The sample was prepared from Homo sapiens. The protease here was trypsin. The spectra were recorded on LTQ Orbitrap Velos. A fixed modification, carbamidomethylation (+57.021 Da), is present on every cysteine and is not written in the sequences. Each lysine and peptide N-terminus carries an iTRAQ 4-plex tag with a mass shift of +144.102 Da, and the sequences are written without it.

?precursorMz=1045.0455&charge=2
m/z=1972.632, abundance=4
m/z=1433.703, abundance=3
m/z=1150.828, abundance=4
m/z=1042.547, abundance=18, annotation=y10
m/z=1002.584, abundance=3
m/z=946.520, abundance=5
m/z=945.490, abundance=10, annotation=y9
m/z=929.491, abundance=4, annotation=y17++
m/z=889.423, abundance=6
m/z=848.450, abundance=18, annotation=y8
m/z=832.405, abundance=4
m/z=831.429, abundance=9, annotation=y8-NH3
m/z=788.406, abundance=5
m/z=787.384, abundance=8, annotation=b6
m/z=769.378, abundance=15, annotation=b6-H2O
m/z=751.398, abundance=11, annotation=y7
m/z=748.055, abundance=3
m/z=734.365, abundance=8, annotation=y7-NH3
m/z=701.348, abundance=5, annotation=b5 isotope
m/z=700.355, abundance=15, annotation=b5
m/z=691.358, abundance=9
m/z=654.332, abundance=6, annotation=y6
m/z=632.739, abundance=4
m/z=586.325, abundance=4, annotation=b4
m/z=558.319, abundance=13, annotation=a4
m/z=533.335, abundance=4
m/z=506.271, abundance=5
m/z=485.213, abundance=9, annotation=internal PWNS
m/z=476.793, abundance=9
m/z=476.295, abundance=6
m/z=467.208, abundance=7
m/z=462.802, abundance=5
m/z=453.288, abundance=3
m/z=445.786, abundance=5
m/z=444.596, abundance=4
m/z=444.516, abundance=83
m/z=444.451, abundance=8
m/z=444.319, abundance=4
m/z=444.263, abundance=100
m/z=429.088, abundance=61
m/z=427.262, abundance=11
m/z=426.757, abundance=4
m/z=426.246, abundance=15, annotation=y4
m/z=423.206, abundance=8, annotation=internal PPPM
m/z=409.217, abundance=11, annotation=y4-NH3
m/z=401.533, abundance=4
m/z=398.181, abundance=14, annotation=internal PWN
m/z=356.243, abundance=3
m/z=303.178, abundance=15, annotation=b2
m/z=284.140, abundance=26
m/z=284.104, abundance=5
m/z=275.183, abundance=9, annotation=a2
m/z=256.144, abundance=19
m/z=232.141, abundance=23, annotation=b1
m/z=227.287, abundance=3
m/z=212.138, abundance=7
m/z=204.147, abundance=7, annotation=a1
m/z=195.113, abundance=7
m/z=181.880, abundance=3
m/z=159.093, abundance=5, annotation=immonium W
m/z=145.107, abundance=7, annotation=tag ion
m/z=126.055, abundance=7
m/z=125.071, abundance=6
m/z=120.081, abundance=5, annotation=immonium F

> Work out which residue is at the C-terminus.
R (arginine).

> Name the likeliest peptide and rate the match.
SAPWNSFLPPPPPMPGPR [almost certain, 99%]

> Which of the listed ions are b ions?
b1, b2, b4, b5 and b6.

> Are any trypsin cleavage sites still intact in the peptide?
None.

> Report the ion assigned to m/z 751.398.
m/z 751.398 is assigned as y7, that is, the last 7 residues (PPMPGPR), charge 1+.

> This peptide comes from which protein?
Survival motor neuron protein (SMN1, Q16637), residues 187 to 204.